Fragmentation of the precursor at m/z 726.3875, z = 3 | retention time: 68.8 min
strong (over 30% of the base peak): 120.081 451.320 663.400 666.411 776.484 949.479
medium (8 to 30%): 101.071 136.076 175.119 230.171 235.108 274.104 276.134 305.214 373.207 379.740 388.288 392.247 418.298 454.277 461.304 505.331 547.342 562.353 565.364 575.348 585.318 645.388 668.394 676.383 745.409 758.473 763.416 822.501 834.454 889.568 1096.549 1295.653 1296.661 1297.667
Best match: (tmtpro)-IEESADFQMGVTNK(tmtpro)
Conf.: 99%
Close rivals: none
Calculated monoisotopic mass: 2176.1331 Da
Precursor error: +3.5 ppm
Cleavages seen: 11 of 13
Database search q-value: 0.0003
Neutral mass: 2176.141 Da
Order taken from the database: Q8-M9, G10-V11
Interpreted peaks:
  120.081 imm F
  949.479 b6
  451.320 y1
  666.411 y3
  676.383 b3
  565.364 y2
  305.214 tag ion
  418.298 b1
  822.501 y5
  547.342 b2
  763.416 b4
  101.071 imm Q
  834.454 b5
  1096.549 b7
  276.134 int(FQ)
  745.409 b4-H2O
  274.104 int(SAD)

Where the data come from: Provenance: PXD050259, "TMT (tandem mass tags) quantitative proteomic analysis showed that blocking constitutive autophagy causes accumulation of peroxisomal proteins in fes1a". The origin of the sample is Arabidopsis thaliana. Recorded for this sample: material: seedlings; medium: MS solid medium. Protein digestion was performed with trypsin. Data were collected with HCD fragmentation on Q Exactive HF.